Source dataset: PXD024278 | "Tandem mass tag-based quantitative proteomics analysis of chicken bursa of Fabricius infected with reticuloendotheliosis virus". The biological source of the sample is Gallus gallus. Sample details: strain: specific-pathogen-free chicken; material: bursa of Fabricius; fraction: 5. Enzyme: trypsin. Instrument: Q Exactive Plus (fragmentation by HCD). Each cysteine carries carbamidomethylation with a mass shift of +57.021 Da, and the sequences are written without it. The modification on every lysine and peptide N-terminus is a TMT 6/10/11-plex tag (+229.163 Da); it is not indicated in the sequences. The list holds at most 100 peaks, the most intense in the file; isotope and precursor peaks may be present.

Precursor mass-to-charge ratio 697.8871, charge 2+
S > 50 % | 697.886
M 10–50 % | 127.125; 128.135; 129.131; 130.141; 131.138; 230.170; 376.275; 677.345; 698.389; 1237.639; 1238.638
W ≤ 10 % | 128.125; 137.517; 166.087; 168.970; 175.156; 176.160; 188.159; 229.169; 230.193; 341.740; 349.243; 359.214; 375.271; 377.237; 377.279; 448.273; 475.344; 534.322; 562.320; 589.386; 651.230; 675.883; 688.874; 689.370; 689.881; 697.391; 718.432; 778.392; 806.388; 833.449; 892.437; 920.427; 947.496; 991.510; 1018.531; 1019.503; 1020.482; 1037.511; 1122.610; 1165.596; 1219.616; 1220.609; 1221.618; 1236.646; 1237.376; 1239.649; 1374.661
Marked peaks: 376.275 y1 +K, 475.344 y2 +V, 589.386 y3 +N, 718.432 y4 +E, 833.449 y5 +D, 947.496 y6 +N, 1018.531 y7 +A, 377.237 b1 +F, 448.273 b2 +A, 562.320 b3 +N, 677.345 b4 +D, 806.388 b5 +E, 920.427 b6 +N, 1019.503 b7 +V, 349.243 a1, 534.322 a3, 778.392 a5, 892.437 a6, 991.510 a7, 688.874 prec-H2O(2+), 689.370 prec-NH3(2+), 697.886 prec(2+), 230.170 whole tag, 127.125 tag reporter, 128.125 tag reporter, 128.135 tag reporter, 129.131 tag reporter, 130.141 tag reporter, 131.138 tag reporter, 377.279 y1 isotope, 698.389 prec(2+) isotope
Best match: FANDENVK
Probability correct: 0.99
PTMs: only the fixed ones | Calculated monoisotopic mass: 1393.7607 Da | Explained intensity: 82% | Residues whose order the peaks leave open: none